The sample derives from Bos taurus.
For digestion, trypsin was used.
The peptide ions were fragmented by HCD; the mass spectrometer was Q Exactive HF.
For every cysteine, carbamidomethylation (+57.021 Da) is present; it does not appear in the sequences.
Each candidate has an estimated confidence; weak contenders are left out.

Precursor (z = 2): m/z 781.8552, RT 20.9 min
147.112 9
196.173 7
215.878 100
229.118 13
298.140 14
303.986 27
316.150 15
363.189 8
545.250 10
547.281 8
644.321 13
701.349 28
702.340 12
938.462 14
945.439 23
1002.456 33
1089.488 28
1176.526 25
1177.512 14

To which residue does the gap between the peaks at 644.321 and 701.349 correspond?
A residue mass of 57.021, that of glycine (G), matches the observed gap of 57.028.

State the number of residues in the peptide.
It contains 16 residues.

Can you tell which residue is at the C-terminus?
K (lysine).

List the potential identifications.
  IDSASSGPM[Oxidation]GPPSSEK - 0.99

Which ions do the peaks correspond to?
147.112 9 y1
196.173 7 ?
215.878 100 ?
229.118 13 b2
298.140 14 b3-H2O
303.986 27 ?
316.150 15 b3
363.189 8 y3
545.250 10 y11^2
547.281 8 y5
644.321 13 y6
701.349 28 y7
702.340 12 ?
938.462 14 y10-CH4SO
945.439 23 y9
1002.456 33 y10
1089.488 28 y11
1176.526 25 y12
1177.512 14 ?

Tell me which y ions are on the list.
y1, y3, y5, y6, y7, y9, y10, y11 and y12.

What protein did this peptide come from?
G protein regulated inducer of neurite outgrowth 1 (GPRIN1, F1N748), residues 462 to 477.